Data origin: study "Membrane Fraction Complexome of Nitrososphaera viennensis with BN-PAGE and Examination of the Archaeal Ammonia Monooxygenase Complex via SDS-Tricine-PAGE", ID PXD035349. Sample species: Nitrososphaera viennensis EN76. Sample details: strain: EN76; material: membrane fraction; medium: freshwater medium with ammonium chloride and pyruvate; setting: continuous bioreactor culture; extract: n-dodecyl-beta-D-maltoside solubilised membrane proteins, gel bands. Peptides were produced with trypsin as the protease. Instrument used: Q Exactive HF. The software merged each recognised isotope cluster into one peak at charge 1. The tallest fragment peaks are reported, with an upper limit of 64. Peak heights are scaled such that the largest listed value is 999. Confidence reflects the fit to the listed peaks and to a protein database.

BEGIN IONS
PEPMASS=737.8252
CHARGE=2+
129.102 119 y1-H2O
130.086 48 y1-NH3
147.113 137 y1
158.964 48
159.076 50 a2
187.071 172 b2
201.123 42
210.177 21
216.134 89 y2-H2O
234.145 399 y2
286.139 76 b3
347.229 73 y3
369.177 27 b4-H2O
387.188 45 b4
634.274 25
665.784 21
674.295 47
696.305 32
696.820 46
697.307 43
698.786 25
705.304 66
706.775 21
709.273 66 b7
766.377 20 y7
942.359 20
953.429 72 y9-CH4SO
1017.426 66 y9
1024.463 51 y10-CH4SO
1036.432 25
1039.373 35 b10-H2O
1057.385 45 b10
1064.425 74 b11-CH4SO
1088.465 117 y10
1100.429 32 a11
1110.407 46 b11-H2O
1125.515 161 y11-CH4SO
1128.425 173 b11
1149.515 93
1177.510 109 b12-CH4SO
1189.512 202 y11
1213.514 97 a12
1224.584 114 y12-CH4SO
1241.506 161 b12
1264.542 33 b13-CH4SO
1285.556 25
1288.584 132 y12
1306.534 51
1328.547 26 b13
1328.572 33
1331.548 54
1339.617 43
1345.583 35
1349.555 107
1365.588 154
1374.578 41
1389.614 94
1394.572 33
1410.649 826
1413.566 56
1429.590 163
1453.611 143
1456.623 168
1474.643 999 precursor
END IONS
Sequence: GEVTANDM(ox)NSAISK and a sodium ion in place of a proton (+21.982 Da), position not fixed by the fragments (confidence 90%)
Neutral mass: 1473.636 Da